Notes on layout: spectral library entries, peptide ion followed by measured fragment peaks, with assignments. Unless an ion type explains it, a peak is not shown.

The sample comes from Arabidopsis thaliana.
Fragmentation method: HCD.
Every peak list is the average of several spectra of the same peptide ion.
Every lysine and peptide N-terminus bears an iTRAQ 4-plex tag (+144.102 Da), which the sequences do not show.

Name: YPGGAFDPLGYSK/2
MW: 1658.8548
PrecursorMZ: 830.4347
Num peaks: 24
136.076 13 immonium Y
145.107 100 intact tag
155.081 14 PG internal
183.149 16 PL-CO internal
211.144 9 PL internal
212.103 42 PGG internal
263.103 6 FD internal
268.165 12 PLG internal
280.178 26 a1
283.140 33 PGGA internal
291.216 59 y1
308.174 34 b1
360.237 7 y2-H2O
378.247 79 y2
430.208 13 PGGAF internal
519.267 6 b4
541.311 19 y3
545.236 25 PGGAFD internal
590.305 6 b5
598.332 54 y4
711.416 14 y5
790.460 9 y6-H2O
808.469 78 y6
852.398 6 b7
Probability: 0.99

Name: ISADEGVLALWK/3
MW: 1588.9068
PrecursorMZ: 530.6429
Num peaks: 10
145.108 40 intact tag
159.091 26 immonium W
230.635 14 y2-NH3²⁺
291.215 100 y1
416.257 20 b3
477.294 63 y2
590.378 16 y3
717.351 59 b6
816.413 20 b7
1228.650 23 y10-NH3
Probability: 0.99